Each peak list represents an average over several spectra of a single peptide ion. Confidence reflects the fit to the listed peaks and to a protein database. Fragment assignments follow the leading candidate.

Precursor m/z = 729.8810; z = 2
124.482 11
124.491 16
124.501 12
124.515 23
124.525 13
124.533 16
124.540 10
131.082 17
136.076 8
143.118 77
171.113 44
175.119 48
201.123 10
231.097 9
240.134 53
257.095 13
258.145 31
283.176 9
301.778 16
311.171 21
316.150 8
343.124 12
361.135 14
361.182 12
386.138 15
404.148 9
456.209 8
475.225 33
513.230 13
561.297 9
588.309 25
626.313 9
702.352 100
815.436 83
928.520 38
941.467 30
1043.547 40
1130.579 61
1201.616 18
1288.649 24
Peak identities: 175.12 y1; 361.18 y3; 475.23 y4; 588.31 y5; 702.35 y6; 815.44 y7; 928.52 y8; 1043.55 y9; 1130.58 y10; 1201.62 y11; 1288.65 y12; 171.11 b2; 258.15 b3; 240.13 b3-H2O; 311.17 b4-H2O; 513.23 b6-H2O; 626.31 b7-H2O; 143.12 a2; 201.12 internal LS; 316.15 internal SDL; 361.14 internal SASD
Top candidate: GLSASDLINLNADR, 99%
Formula: C60H103N19O23; Monoisotopic mass: 1457.7474 Da; Intensity explained: 75%; Bonds covered: 11 of 13; Residues the ladder does not order: G1-L2, A12-D13

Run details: This one is from Escherichia coli. Precursor fragmentation: HCD.